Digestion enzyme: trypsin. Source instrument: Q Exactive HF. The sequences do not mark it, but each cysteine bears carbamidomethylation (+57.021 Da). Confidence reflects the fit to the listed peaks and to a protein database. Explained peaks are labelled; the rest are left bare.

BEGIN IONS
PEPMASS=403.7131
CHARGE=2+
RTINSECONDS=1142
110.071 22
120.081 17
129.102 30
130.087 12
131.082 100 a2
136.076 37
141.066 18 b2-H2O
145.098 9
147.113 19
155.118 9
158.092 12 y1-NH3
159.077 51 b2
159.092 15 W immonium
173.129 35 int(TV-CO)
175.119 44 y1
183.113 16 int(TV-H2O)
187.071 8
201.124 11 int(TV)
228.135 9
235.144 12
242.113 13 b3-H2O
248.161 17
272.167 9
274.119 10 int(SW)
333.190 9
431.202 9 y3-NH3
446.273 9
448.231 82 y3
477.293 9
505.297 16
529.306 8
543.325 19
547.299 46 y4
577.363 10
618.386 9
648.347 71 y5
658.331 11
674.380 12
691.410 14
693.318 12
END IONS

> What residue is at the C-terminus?
R, arginine.

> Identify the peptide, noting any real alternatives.
SATVSWR, strong

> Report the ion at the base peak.
The identity of the m/z 131.082 peak is a2: the first 2 residues (SA), charge 1+, minus CO.

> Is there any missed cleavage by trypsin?
None present.

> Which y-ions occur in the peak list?
y1, y3, y4 and y5.